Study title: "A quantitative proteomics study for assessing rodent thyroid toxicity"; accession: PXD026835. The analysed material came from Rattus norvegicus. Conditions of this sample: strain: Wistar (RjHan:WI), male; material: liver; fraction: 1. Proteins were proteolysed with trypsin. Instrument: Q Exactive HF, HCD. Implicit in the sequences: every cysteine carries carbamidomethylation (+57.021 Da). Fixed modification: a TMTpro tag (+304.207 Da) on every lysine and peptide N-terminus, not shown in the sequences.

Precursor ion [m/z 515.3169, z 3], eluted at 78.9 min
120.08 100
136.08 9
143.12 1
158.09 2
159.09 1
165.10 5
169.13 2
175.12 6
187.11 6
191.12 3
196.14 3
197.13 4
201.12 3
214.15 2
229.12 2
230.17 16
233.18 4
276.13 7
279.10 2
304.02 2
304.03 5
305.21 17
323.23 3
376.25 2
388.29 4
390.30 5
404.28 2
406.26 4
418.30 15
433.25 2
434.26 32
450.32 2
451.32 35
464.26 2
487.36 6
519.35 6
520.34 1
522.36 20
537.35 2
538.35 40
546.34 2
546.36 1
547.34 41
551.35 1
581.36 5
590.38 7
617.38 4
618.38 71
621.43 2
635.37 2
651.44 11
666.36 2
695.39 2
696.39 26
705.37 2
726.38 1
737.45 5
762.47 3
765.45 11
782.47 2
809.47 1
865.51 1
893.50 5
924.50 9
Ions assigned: [(120.08, "Imm-F"), (201.12, "int. IS"), (276.13, "int. FQ"), (305.21, "whole tag"), (406.26, "a1"), (434.26, "b1"), (451.32, "y1"), (519.35, "a2"), (520.34, "y2-H2O"), (538.35, "y2"), (547.34, "b2"), (590.38, "a3"), (618.38, "b3"), (651.44, "y3"), (737.45, "a4"), (762.47, "y4-NH3"), (765.45, "b4"), (865.51, "a5"), (893.50, "b5")]
Peptide call: ELAFQISK
Certainty: 50%
Other contenders: ELAFQLSK, probability 50%